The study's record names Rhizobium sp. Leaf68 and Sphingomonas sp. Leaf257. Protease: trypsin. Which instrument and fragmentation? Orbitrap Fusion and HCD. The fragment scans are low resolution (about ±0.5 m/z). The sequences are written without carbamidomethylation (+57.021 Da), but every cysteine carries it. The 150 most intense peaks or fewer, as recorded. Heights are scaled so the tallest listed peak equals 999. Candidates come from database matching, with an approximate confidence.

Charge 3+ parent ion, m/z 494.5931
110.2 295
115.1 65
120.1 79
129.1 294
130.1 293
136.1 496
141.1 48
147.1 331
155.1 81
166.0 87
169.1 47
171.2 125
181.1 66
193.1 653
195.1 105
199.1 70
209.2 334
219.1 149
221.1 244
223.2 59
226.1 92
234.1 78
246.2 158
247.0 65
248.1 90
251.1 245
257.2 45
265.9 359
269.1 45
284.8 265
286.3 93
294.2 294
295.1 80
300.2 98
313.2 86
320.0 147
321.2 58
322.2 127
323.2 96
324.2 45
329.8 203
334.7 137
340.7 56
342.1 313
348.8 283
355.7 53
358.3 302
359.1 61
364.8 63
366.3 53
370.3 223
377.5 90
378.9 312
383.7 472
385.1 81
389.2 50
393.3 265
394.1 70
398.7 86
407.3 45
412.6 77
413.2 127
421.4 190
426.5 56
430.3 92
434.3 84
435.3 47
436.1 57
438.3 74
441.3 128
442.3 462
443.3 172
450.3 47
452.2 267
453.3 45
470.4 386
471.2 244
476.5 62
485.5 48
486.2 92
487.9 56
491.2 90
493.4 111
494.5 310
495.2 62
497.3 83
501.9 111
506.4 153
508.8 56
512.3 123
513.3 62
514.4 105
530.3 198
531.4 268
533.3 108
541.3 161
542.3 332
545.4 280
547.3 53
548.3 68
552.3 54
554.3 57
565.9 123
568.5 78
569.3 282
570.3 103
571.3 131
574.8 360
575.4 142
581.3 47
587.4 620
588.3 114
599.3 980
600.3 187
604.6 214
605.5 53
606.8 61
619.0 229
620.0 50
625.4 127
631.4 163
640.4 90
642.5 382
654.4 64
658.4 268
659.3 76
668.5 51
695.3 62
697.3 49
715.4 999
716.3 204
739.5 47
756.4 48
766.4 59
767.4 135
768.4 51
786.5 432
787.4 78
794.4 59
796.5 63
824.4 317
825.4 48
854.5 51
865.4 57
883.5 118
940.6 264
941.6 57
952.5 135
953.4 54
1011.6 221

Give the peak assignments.
y1 +K 147.1; y2 +V 246.2; y3 +F 393.3; y4 +H 530.3; y4(2+) 265.9; y5 +G 587.4; y6 +A 658.4; y7 +G 715.4; y7(2+) 358.3; y8 +A 786.5; y9 +P 883.5; y9(2+) 442.3; y10 +G 940.6; y11 +A 1011.6; y11(2+) 506.4; y12(2+) +H 574.8; y13(2+) +I 631.4; b2 +GY 221.1; b5 +IHA 542.3; b6 +G 599.3; b6(2+) 300.2; b7(2+) +P 348.8; b8 +A 767.4; b9 +G 824.4; b11 +AG 952.5; b12(2+) +H 545.4; b13(2+) +F 619.0; y4-18 512.3; y5-18 569.3; y6-18 640.4; b6-18 581.3; a2 193.1; a6 571.3; imm H 110.2; imm F 120.1; imm Y 136.1; y3 M+1 394.1; y5 M+1 588.3; b6 M+1 600.3; y7 M+1 716.3; b8 M+1 768.4; y8 M+1 787.4; b9 M+1 825.4; y10 M+1 941.6; b11 M+1 953.4

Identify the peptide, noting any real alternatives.
* GYIHAGPAGAGHFVK | 99%

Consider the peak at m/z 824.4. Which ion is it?
m/z 824.4 is b9: the first 9 residues (GYIHAGPAG), charge 1+.

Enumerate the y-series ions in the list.
y1, y2, y3, y4, y5, y6, y7, y8, y9, y10, y11, y12 and y13.

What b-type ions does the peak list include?
b2, b5, b6, b7, b8, b9, b11, b12 and b13.